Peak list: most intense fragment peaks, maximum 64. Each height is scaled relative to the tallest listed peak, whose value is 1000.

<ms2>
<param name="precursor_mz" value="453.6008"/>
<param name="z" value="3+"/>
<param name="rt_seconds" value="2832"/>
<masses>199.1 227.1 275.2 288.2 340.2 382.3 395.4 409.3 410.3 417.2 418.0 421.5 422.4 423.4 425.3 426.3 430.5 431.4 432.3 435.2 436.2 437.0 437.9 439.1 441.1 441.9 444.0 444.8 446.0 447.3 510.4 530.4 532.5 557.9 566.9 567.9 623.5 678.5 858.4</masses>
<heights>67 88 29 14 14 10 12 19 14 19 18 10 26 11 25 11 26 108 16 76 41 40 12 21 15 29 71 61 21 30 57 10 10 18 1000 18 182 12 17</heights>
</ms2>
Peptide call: ILLESVNLSDKK, probability 90%
PTMs: none | Formula: C60H107N15O20 | Theoretical neutral mass: 1357.7817 Da | Precursor error: -0.8 ppm | Intensity explained: 64% | Bonds covered: 5 of 11 | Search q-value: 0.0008 | Source protein: Glycosyltransferase (CD630_02400, Q18CX6) | Residues: 520-531 | Organism: Clostridioides difficile | Order not shown by the fragments: E4-L8, S9-D10
Ion assignments:
m/z 275.2: y(2)
m/z 510.4: y(9)²⁺
m/z 566.9: y(10)²⁺
m/z 623.5: y(11)²⁺
m/z 227.1: b(2)
m/z 441.9: b(8)²⁺
m/z 199.1: a(2)

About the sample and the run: The material is from Clostridioides difficile 630. Conditions of this sample: strain: 630Δerm; material: cells; extract: cytosolic protein fraction; medium: brain heart infusion (BHI) complex medium; time: early stationary phase; internal standard: 15N-labelled cells grown on 15N-CDCM. The proteins had been digested by trypsin. Fragmentation was carried out by CID, with LTQ Orbitrap Velos as the instrument. MS2 resolution: low (0.5 m/z tolerance).